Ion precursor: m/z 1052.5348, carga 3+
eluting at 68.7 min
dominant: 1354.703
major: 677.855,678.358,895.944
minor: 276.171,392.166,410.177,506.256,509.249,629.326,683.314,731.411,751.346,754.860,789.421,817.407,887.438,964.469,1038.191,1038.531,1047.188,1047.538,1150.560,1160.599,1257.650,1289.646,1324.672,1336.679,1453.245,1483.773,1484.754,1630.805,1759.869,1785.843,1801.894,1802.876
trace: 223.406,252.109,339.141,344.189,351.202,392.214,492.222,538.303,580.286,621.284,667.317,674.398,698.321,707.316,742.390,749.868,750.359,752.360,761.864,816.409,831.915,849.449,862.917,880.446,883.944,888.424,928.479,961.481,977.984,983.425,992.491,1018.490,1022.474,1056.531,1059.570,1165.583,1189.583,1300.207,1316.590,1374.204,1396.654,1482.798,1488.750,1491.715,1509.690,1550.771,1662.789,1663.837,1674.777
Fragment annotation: 252.109 = b2, 276.171 = int. FK, 339.141 = b3, 392.166 = b4-H2O, 392.214 = y4, 410.177 = b4, 506.256 = y5, 509.249 = b5, 538.303 = int. PPPVF, 580.286 = b6, 621.284 = y6, 629.326 = y12++, 667.317 = b7, 677.855 = y13++, 678.358 = y13++ M+1, 698.321 = b13-H2O++, 707.316 = b13++, 754.860 = b14-H2O++, 817.407 = y8, 964.469 = y9, 1160.599 = y11, 1257.650 = y12, 1336.679 = y13-H2O, 1354.703 = y13, 1482.798 = y14, 1509.690 = b14-NH3, 1801.894 = b16
Possible peptides:
1. (+43.01)-HASAVASKEDSWTLFKPPPVFPVDNSSAK - 99%
Formula: C143H215N37O44 | Calculated monoisotopic mass: 3154.5724 Da | Explained intensity: 53% | Protein match: FMR1-interacting protein NUFIP2 (NUFIP2, Q7Z417) | Protein positions: 323-351 | Precursor neutral mass: 3154.583 Da | Residues the ladder does not order: H1-A2, K8-T13, L14-F15, P19-V20, P22-V23, S26-K29

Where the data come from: Species: Homo sapiens. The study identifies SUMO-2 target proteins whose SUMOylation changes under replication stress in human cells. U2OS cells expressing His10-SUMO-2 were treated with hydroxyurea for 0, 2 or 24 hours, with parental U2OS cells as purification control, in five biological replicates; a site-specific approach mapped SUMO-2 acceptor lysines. Conditions of this sample: strain: U2OS; treatment: hydroxyurea; time: 24 h; extract: His10-SUMO-2 conjugate purification (denaturing). Protein digestion was performed with trypsin. The spectra were recorded with HCD fragmentation.